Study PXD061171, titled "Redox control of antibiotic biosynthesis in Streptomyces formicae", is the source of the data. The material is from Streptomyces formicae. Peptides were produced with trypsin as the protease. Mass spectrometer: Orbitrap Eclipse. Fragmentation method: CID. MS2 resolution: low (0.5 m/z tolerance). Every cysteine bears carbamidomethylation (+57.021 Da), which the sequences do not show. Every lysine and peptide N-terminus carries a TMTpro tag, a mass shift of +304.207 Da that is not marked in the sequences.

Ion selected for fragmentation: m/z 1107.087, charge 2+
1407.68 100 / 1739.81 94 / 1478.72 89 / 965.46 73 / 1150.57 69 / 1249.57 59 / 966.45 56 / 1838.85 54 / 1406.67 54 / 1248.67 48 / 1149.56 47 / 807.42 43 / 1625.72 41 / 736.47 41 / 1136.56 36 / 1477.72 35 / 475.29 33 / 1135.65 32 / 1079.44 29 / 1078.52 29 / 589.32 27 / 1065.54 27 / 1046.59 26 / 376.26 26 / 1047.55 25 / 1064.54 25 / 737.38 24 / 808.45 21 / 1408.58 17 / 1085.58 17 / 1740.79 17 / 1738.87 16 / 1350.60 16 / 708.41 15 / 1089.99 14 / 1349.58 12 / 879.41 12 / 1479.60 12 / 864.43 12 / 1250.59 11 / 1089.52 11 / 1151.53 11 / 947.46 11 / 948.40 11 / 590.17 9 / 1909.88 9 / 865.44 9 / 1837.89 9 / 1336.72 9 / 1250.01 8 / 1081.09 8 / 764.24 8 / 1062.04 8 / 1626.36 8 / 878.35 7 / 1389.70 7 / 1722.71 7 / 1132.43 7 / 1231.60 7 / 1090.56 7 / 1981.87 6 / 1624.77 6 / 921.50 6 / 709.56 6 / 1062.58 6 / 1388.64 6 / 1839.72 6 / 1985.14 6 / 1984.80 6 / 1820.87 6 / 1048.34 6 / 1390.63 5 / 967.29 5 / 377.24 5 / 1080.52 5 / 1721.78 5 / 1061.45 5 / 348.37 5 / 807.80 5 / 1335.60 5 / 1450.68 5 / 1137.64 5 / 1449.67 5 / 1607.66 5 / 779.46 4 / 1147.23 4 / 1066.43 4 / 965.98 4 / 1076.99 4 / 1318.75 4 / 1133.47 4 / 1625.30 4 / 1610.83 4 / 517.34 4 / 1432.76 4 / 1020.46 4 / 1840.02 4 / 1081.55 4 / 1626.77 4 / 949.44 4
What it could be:
#1 AVNFAGTVALSNCSGSVVR	99%
Elemental formula: C88[13C]7H158N26[15N]2O30S; Theoretical neutral mass: 2212.1595 Da; Backbone bonds with an ion: 13 of 18; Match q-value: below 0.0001; Species: Streptomyces formicae; Neutral mass: 2212.159 Da
Assignments: a1 348.37 | b1 376.26 | b1 13C 377.24 | b2 475.29 | y5 517.34 | b3 589.32 | b3 13C 590.17 | a4 708.41 | b4 736.47 | b4 13C 737.38 | y7 764.24 | a5 779.46 | b5 807.42 | b6 864.43 | y8 878.35 | b7-H2O or y9-H2O 947.46 | y9 965.46 | b8-H2O 1046.59 | y10-NH3 1061.45 | b8 1064.54 | y10 1078.52 | y11-NH3 1132.43 | y11-NH3 13C 1133.47 | b9 1135.65 | y11 1149.56 | y12 1248.67 | b11-NH3 1318.75 | b11 1335.60 | y13 1349.58 | y14-H2O 1388.64 | y14-NH3 1389.70 | y14-NH3 13C 1390.63 | y14 1406.67 | b12-NH3 1432.76 | b12 1449.67 | b12 13C 1450.68 | y15 1477.72 | y16 1624.77 | y17-NH3 1721.78 | y17 1738.87 | y18-NH3 1820.87 | y18 1837.89